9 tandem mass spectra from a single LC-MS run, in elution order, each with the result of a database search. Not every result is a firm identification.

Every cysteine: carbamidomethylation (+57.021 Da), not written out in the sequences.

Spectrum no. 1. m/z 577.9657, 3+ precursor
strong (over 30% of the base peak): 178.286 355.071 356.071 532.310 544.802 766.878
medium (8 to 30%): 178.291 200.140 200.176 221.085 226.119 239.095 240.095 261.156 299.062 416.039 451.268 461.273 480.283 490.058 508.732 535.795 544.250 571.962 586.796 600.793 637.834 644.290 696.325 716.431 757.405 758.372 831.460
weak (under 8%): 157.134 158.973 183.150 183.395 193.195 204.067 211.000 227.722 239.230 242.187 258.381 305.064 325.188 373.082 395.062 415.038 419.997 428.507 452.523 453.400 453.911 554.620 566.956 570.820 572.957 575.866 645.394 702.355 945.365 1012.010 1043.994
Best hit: not identified

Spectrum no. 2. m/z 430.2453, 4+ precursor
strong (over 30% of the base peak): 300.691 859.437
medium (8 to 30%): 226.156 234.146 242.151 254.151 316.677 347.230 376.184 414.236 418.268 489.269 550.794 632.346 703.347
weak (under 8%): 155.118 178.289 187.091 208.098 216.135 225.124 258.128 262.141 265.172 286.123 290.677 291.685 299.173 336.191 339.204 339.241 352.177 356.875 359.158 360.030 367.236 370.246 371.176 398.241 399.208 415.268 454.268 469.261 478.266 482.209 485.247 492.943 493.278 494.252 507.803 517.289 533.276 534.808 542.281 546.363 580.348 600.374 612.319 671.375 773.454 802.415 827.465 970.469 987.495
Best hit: none found

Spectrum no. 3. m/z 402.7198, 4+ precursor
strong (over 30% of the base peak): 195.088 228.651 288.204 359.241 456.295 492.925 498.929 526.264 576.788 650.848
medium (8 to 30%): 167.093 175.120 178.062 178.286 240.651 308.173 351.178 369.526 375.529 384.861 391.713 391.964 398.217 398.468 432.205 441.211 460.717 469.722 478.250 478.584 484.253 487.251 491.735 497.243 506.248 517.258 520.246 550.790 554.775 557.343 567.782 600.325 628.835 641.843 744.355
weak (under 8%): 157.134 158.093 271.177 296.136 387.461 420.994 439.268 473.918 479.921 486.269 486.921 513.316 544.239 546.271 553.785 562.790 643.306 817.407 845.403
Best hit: IGHTVERE[+14.0157]DTPAIR, probability 45% or IGHTVER[+14.0157]EDTPAIR, probability 20% or IGHTVERED[+14.0157]TPAIR, probability 20% or IGHTVE[+14.0157]REDTPAIR, probability 5%
Explained peaks under the best match: 158.093 y1-NH3, 167.093 int(GH-CO), 175.120 y1, 195.088 int(GH), 228.651 y4 2+, 271.177 y2-NH3, 288.204 y2, 296.136 int(GHT), 308.173 b3, 351.178 b9 3+, 359.241 y3, 384.861 b10 3+, 398.217 prec-H2O 4+, 398.468 prec-H2O 4+ M+1, 439.268 y4-NH3, 456.295 y4, 478.584 b13 3+, 479.921 y12 3+, 486.269 y8 2+, 498.929 y13 3+, 517.258 b9-H2O 2+, 526.264 b9 2+, 544.239 int(ERE[+14.0157]D), 550.790 y9 2+, 557.343 y5, 567.782 b10-H2O 2+, 576.788 b10 2+, 600.325 y10 2+, 641.843 y11-H2O 2+, 650.848 y11 2+

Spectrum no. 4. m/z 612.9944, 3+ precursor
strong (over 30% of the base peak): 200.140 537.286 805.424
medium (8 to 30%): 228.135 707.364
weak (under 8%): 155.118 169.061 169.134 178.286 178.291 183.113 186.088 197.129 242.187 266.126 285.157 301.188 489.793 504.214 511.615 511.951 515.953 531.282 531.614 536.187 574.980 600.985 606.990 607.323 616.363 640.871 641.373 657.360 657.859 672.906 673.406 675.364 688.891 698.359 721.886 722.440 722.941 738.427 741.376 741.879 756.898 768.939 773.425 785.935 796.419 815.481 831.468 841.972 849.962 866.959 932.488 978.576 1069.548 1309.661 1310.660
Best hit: NIPVGSTVHNVE[+14.0157]M[+15.9949]KPGK, probability 30% or NIPVGSTVHNVEM[+15.9949]K[+14.0157]PGK, probability 5%
Explained peaks under the best match: 169.134 int(PV-CO), 197.129 int(PV), 200.140 a2, 228.135 b2, 301.188 y3, 504.214 int(NVE[+14.0157]M[+15.9949]), 537.286 y15 3+, 574.980 y16 3+, 606.990 prec-H2O 3+, 607.323 prec-NH3 3+, 675.364 y13-CH4SO 2+, 698.359 y13-H2O 2+, 707.364 y13 2+, 756.898 y14 2+, 773.425 y15-CH4SO 2+, 796.419 y15-H2O 2+, 805.424 y15 2+, 932.488 y8, 1069.548 y9

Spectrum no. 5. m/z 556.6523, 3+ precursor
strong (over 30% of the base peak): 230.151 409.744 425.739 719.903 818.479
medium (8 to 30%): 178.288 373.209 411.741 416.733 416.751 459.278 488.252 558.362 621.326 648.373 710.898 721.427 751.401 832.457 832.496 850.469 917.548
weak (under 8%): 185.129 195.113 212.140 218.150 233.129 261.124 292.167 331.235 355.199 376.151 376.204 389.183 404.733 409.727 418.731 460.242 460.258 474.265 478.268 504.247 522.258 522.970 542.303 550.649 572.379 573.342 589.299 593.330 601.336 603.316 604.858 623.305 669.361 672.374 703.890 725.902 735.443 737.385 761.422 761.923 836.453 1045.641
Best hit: TKE[+14.0157]SYKVPYGAVLAK, probability 90%
Elemental formula: C78H126N18O22 | Error: +3.4 ppm
Explained peaks: 185.129 int(LA), 212.140 b2-H2O, 218.150 y2, 230.151 b2, 233.129 int(PY-CO), 261.124 int(PY), 292.167 int(YK), 331.235 y3, 355.199 b3-H2O, 373.209 b3, 376.204 b6 2+, 389.183 int(PYGA), 409.744 y8 2+, 416.733 b7-H2O 2+, 425.739 b7 2+, 459.278 y9 2+, 460.242 b4, 474.265 b8 2+, 478.268 int(SYKV), 488.252 int(PYGAV), 522.258 int(KE[+14.0157]SY), 522.970 y14 3+, 550.649 prec-H2O 3+, 558.362 y6, 601.336 int(PYGAVL), 604.858 y11 2+, 623.305 b5, 648.373 y12 2+, 669.361 b12 2+, 710.898 y13-H2O 2+, 719.903 y13 2+, 721.427 y7, 725.902 b13 2+, 751.401 b6, 761.422 b14 2+, 761.923 b14 2+ M+1, 818.479 y8, 832.457 b7-H2O, 850.469 b7, 917.548 y9, 1045.641 y10

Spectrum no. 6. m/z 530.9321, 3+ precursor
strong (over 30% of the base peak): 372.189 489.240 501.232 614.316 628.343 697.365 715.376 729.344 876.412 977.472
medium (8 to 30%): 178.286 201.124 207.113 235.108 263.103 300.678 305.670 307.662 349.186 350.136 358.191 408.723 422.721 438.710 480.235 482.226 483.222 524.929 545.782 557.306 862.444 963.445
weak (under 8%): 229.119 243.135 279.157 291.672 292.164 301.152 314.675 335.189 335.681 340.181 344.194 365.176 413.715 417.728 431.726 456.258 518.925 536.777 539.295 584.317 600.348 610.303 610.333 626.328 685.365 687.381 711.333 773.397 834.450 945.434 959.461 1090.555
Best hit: LRGETASFDIEAN[-17.0265]GK, probability 70%
Explained peaks: 201.124 int(DI-CO), 207.113 int(SF-CO), 229.119 int(DI), 235.108 int(SF), 243.135 int(IE), 263.103 int(FD), 279.157 b5 2+, 301.152 y3, 305.670 b6-H2O 2+, 307.662 y6 2+, 314.675 b6 2+, 349.186 b7-H2O 2+, 350.136 int(SFD), 358.191 b7 2+, 365.176 y7 2+, 372.189 y4, 422.721 b8-H2O 2+, 431.726 b8 2+, 438.710 y8 2+, 456.258 b4, 480.235 b9-H2O 2+, 482.226 y9 2+, 483.222 y5-H2O, 489.240 b9 2+, 501.232 y5, 524.929 prec-H2O 3+, 536.777 b10-H2O 2+, 539.295 b5-H2O, 545.782 b10 2+, 557.306 b5, 600.348 a6, 610.303 b11 2+, 610.333 b6-H2O, 614.316 y6, 628.343 b6, 687.381 a7, 697.365 b7-H2O, 711.333 y7-H2O, 715.376 b7, 729.344 y7, 834.450 a8, 862.444 b8, 876.412 y8, 945.434 y9-H2O, 959.461 b9-H2O, 963.445 y9, 977.472 b9, 1090.555 b10

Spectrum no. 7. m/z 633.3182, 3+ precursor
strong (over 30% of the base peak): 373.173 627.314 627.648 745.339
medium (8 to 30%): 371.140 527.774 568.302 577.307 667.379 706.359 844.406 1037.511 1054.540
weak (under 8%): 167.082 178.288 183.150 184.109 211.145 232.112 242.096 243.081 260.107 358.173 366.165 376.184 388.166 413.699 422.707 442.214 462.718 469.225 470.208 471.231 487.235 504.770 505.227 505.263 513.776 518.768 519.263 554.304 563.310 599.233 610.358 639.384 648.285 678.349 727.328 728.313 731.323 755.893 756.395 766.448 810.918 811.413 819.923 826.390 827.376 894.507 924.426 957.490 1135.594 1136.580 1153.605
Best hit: QMQVGGKDPLVPE[+14.0157]ENDK, probability 85% or QMQVGGKDPLVPEE[+14.0157]NDK, probability 5%
Elemental formula: C80H132N22O29S | Error: +4.0 ppm
Explained peaks under the best match: 183.150 int(PL-CO), 211.145 int(PL), 232.112 a2, 242.096 b2-H2O, 243.081 b2-NH3, 260.107 b2, 358.173 y3-H2O, 371.140 b3-NH3, 373.173 y6 2+, 376.184 y3, 388.166 b3, 413.699 b8-H2O 2+, 422.707 b8 2+, 462.718 b9-NH3 2+, 469.225 b4-H2O, 470.208 b4-NH3, 471.231 b9 2+, 487.235 b4, 505.227 y4, 518.768 b10-H2O 2+, 519.263 b10-NH3 2+, 527.774 b10 2+, 568.302 b11-H2O 2+, 577.307 b11 2+, 599.233 int(PE[+14.0157]END), 627.314 prec-H2O 3+, 627.648 prec-NH3 3+, 648.285 y5, 706.359 y13 2+, 727.328 y6-H2O, 728.313 y6-NH3, 745.339 y6, 755.893 y14 2+, 756.395 y14 2+ M+1, 810.918 y15-H2O 2+, 811.413 y15-NH3 2+, 819.923 y15 2+, 826.390 b8-H2O, 827.376 b8-NH3, 844.406 b8, 924.426 b9-NH3, 957.490 y8, 1037.511 b10-NH3, 1054.540 b10, 1135.594 b11-H2O, 1136.580 b11-NH3, 1153.605 b11

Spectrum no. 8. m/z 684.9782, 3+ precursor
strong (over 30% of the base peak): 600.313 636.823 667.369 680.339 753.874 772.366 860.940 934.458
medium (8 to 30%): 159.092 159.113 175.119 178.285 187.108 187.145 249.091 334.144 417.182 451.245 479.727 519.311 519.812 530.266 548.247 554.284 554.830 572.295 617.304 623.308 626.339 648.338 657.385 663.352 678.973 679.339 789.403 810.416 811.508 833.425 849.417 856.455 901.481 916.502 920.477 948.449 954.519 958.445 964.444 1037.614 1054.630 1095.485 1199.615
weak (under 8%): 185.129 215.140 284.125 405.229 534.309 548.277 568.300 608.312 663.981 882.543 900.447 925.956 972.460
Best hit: AGHEYTLWMDGEE[+14.0157]VM[+15.9949]VR, probability 35%
Explained peaks: 159.092 imm W, 175.119 y1, 479.727 b8 2+, 548.247 y9 2+, 663.352 y5, 678.973 prec-H2O 3+, 772.366 b7, 849.417 y7, 900.447 y8-CH4SO, 958.445 b8, 964.444 y8, 1095.485 y9

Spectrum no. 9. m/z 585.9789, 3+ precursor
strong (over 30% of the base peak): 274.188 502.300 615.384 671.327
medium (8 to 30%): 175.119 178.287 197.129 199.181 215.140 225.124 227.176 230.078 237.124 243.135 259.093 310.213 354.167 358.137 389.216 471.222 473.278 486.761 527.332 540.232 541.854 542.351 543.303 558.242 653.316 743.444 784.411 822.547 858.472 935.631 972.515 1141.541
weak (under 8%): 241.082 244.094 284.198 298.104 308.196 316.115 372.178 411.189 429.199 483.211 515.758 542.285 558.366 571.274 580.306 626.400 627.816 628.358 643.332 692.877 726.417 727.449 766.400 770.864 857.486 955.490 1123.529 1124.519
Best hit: EIEEGLINN[+0.9840]QILDVR, probability 65% or EIEEGLIN[+0.9840]NQILDVR, probability 35%
Explained peaks under the best match: 175.119 y1, 199.181 int(LI-CO), 215.140 a2, 225.124 b2-H2O, 227.176 int(LI), 230.078 int(NN[+0.9840]), 241.082 int(EE-H2O), 243.135 b2, 244.094 int(N[+0.9840]Q), 259.093 int(EE), 274.188 y2, 284.198 int(GLI), 298.104 int(EEG-H2O), 308.196 y5 2+, 316.115 int(EEG), 354.167 b3-H2O, 358.137 int(NN[+0.9840]Q), 372.178 b3, 389.216 y3, 429.199 int(IEEG), 471.222 int(INN[+0.9840]Q), 483.211 b4-H2O, 486.761 y8 2+, 502.300 y4, 540.232 b5-H2O, 543.303 y9 2+, 558.242 b5, 580.306 prec-NH3 3+, 615.384 y5, 628.358 y11 2+, 643.332 a6, 653.316 b6-H2O, 671.327 b6, 692.877 y12 2+, 726.417 y6-NH3, 743.444 y6, 766.400 b7-H2O, 784.411 b7, 858.472 y7, 955.490 y8-NH3, 972.515 y8, 1123.529 b10-H2O, 1124.519 b10-NH3, 1141.541 b10

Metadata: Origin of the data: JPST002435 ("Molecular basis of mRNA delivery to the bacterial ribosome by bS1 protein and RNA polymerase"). Derived from Escherichia coli. The sample: fraction: peptide SEC fraction 10. Proteolysis was carried out with trypsin. Acquired on Orbitrap Fusion Lumos with HCD.